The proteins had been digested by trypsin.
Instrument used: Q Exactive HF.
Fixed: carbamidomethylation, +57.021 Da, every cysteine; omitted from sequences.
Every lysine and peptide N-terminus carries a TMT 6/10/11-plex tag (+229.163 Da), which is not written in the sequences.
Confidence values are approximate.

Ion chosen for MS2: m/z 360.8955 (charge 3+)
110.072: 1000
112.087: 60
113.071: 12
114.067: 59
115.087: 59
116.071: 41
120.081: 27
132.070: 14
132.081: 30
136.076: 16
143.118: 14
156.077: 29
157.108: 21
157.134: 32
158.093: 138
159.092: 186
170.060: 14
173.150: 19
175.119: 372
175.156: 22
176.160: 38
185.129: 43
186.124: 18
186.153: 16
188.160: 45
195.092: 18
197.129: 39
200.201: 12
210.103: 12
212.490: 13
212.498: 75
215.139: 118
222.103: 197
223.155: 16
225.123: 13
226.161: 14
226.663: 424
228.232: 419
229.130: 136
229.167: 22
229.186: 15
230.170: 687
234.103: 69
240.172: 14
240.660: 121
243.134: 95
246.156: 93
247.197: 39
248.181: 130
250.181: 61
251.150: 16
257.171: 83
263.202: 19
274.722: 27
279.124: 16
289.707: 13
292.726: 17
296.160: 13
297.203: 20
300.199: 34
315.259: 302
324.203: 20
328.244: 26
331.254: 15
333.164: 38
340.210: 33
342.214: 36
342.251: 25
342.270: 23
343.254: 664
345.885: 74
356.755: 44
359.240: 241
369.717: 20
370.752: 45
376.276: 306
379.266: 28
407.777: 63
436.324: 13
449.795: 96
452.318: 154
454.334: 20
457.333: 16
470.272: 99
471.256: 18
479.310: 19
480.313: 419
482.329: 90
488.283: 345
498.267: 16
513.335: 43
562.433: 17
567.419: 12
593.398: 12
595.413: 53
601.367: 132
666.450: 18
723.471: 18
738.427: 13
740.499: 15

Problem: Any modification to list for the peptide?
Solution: No, nothing to report.

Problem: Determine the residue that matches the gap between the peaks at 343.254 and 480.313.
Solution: The residue matching the gap of 137.059 is histidine (H), residue mass 137.059.

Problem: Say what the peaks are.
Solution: [(175.119, "y1+ +R"), (246.156, "y2+ +A"), (359.240, "y3+ +L"), (488.283, "y4+ +E"), (601.367, "y5+ +L"), (738.427, "y6+ +H"), (369.717, "y6++"), (343.254, "b1+ +L"), (480.313, "b2+ +H"), (240.660, "b2++"), (593.398, "b3+ +L"), (297.203, "b3++"), (157.108, "y1-H2O+"), (158.093, "y1-NH3+"), (229.130, "y2-NH3+"), (342.214, "y3-NH3+"), (470.272, "y4-H2O+"), (471.256, "y4-NH3+"), (315.259, "a1+"), (452.318, "a2+"), (157.134, "int LA-CO"), (185.129, "int LA"), (215.139, "int LE-CO"), (223.155, "int HL-CO"), (225.123, "int LE-H2O"), (243.134, "int LE"), (251.150, "int HL"), (110.072, "immonium H"), (112.087, "immonium R-NH3"), (230.170, "cleaved tag")]

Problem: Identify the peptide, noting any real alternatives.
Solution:
  LHLELAR (99%)

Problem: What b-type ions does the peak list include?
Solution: b1, b2 and b3.

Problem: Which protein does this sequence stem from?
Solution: Phycocyanobilin:ferredoxin oxidoreductase (pcyA, Q8KPS9), residues 71 to 77; it is shared, with other genes numbering 1.